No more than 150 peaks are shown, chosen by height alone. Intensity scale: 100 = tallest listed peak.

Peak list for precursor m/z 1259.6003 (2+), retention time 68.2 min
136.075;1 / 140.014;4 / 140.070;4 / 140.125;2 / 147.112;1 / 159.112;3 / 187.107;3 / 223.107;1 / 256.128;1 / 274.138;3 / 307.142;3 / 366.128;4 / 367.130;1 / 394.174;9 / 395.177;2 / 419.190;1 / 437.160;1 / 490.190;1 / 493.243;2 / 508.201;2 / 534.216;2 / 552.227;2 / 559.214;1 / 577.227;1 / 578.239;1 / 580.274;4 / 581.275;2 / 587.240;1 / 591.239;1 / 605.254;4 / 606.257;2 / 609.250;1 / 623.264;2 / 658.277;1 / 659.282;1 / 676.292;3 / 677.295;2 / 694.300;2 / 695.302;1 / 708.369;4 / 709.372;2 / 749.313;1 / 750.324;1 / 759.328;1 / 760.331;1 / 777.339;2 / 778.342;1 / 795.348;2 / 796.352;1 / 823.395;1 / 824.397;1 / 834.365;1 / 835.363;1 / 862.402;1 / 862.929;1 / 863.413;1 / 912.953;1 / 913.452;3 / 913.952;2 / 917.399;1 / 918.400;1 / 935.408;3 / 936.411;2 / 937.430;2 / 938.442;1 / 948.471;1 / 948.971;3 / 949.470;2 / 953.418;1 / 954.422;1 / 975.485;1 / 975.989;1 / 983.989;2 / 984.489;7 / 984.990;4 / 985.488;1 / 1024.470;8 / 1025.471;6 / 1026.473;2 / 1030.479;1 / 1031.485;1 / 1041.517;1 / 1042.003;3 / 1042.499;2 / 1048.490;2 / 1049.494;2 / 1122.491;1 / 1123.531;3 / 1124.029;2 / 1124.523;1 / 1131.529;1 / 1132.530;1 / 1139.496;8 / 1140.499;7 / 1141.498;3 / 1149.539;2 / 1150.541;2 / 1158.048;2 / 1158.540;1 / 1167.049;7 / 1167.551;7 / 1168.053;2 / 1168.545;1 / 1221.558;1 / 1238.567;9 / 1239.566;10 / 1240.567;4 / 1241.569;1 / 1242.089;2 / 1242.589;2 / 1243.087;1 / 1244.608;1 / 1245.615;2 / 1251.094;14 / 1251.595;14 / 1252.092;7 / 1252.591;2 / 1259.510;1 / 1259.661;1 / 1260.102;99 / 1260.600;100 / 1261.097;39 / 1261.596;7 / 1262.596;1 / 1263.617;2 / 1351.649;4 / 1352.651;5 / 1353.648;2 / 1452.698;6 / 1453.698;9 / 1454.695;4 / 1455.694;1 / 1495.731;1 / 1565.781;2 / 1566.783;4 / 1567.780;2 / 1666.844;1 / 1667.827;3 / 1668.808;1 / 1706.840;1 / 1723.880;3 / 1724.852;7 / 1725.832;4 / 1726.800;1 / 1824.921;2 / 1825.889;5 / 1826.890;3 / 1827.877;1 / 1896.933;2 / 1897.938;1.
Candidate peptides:
1. SVSYDAATGTLTIVDSNDKSVSC(cam)K, probability 0.99
Mods: carbamidomethylation on C23 | Elemental formula: C104H172N28O42S | Precursor error: -1.8 ppm | Explained intensity: 38% | Cleavages seen: 21 of 23 | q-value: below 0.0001 | Measured neutral mass: 2517.186 Da | Residues whose order the peaks leave open: S1-V2, Y4-D5
Annotation:
precursor-NH3++ 13C: 1251.595
precursor-NH3++: 1251.094
y11 13C: 1239.566
y11: 1238.567
y13 13C: 1453.698
y3: 394.174
y9: 1024.470
y10: 1139.496
y10 13C: 1140.499
precursor-NH3++ 13C2: 1252.092
y9 13C: 1025.471
y13: 1452.698
y12 13C: 1352.651
y5: 580.274
y6: 708.369
y14 13C: 1566.783
y13 13C2: 1454.695
y11 13C2: 1240.567
y12: 1351.649
b6-H2O: 605.254
SYD internal: 366.128
y2: 307.142
b7-H2O: 676.292
y10 13C2: 1141.498
b2: 187.107
b3: 274.138
a2: 159.112
b10-H2O: 935.408
y6 13C: 709.372
y14: 1565.781
b8-H2O: 777.339
y9 13C2: 1026.473
y14 13C2: 1567.780
y12 13C2: 1353.648
b10-H2O 13C: 936.411
b12-H2O: 1149.539
b11-H2O: 1048.490
y3 13C: 395.177
b11-H2O 13C: 1049.494
b12-H2O 13C: 1150.541
y19++: 983.989
b7: 694.300
y5 13C: 581.275
b5: 552.227
b7-H2O 13C: 677.295
b8: 795.348
b6-H2O 13C: 606.257
y8: 937.430
b5-H2O: 534.216
y4: 493.243
y22-NH3++: 1158.048
precursor-NH3++ 13C3: 1252.591
b6: 623.264
b3-H2O: 256.128
b8-H2O 13C: 778.342
y7: 823.395
b10: 953.418
b9-H2O: 834.365
y15: 1666.844
Y immonium: 136.075
b8 13C: 796.352
y22-NH3++ 13C: 1158.540
y8 13C: 938.442
b10 13C: 954.422
y19-NH3++: 975.485
y17++: 912.953
b7 13C: 695.302
b4-H2O: 419.190
y18++: 948.471
y13 13C3: 1455.694
b9-H2O 13C: 835.363
y1: 147.112
y19-NH3++ 13C: 975.989
y11 13C3: 1241.569
y7 13C: 824.397
SYD internal 13C: 367.130

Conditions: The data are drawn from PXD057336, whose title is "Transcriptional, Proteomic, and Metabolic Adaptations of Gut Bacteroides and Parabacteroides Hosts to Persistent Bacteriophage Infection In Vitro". Digest: trypsin. Measured on Orbitrap Exploris 480 (HCD).